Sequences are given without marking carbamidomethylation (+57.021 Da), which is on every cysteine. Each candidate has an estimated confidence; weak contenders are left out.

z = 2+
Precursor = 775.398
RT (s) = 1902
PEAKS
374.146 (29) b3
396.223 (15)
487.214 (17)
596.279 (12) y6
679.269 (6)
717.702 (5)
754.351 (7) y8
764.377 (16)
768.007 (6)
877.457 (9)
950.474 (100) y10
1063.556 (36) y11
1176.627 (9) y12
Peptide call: NVCIIPVSAHGTNPA, probability 90%
Calculated mass: 1548.7719 Da | Share of listed intensity explained: 72% | Bonds covered: 5 of 14 | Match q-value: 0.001 | Measured neutral mass: 1548.781 Da | Order not shown by the fragments: N1-C3, P6-V7, S8-A9, H10-A15

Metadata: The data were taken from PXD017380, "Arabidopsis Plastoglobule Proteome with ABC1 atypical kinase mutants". Sample organism: Arabidopsis thaliana. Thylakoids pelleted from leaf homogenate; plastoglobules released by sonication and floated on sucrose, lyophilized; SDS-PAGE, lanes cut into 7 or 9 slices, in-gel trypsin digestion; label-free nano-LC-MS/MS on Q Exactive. Sample details: strain: Col-0; time: 2.5 weeks growth; medium: soil, 16 hour photoperiod. The digestion used trypsin. Run on Q Exactive.